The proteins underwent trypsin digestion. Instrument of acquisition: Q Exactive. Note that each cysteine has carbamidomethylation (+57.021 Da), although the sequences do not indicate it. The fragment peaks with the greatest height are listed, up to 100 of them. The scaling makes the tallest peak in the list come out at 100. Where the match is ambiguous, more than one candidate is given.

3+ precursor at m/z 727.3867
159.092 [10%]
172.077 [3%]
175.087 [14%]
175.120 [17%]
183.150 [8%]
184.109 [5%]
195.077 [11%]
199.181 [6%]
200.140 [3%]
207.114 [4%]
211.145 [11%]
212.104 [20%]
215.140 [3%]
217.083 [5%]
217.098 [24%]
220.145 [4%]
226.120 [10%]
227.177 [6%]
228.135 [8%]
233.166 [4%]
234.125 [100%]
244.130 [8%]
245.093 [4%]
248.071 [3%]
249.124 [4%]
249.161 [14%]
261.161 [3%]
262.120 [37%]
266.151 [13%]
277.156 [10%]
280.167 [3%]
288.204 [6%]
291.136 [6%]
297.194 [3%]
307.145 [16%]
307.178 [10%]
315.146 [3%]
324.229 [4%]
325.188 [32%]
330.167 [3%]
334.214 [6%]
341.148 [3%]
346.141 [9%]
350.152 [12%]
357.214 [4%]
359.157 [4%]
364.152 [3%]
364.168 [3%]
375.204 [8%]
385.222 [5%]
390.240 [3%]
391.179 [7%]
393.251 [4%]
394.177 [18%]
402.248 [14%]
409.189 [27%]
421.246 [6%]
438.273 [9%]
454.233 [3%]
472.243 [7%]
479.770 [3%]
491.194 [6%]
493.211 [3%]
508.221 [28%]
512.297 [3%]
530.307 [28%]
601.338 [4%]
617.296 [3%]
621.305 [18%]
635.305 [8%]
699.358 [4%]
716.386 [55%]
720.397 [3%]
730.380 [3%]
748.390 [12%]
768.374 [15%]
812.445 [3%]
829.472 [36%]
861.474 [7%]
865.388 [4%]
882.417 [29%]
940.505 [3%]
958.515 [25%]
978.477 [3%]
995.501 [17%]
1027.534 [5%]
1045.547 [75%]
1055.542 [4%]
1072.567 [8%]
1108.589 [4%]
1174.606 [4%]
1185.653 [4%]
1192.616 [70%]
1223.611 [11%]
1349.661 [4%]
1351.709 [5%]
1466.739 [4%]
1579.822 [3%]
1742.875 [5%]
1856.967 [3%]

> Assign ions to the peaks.
307.145 = y2 +CK | 394.177 = y3 +S | 508.221 = y4 +N | 621.305 = y5 +I | 768.374 = y6 +F | 882.417 = y7 +N | 995.501 = y8 +I | 1108.589 = y9 +I | 1223.611 = y10 +D | 1351.709 = y11 +K | 1466.739 = y12 +D | 1579.822 = y13 +L | 1742.875 = y14 +Y | 212.104 = b2 +NP | 325.188 = b3 +L | 438.273 = b4 +I | 601.338 = b5 +Y | 1072.567 = b9 | 1185.653 = b10 +I | 491.194 = y4-NH3 | 865.388 = y7-NH3 | 978.477 = y8-NH3 | 195.077 = b2-NH3 | 307.178 = b3-H2O | 421.246 = b4-NH3 | 1055.542 = b9-NH3 | 184.109 = a2 | 297.194 = a3 | 324.229 = internal-PLI | 357.214 = internal-LDK | 359.157 = internal-DKD | 375.204 = internal-INF | 390.240 = internal-LIY | 472.243 = internal-LDKD

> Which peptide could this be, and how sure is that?
1) NPLIYLDKDIINFINSCK, firm, 99%
Probable co-eluting peptide: NFFSELWQNIR, charge 2, m/z 727.36; its peaks: 175.120 = y1 | 262.120 = b2 | 288.204 = y2 | 402.248 = y3 | 409.189 = b3 | 530.307 = y4 | 716.386 = y5 | 829.472 = y6 | 958.515 = y7 | 1045.547 = y8 | 1192.616 = y9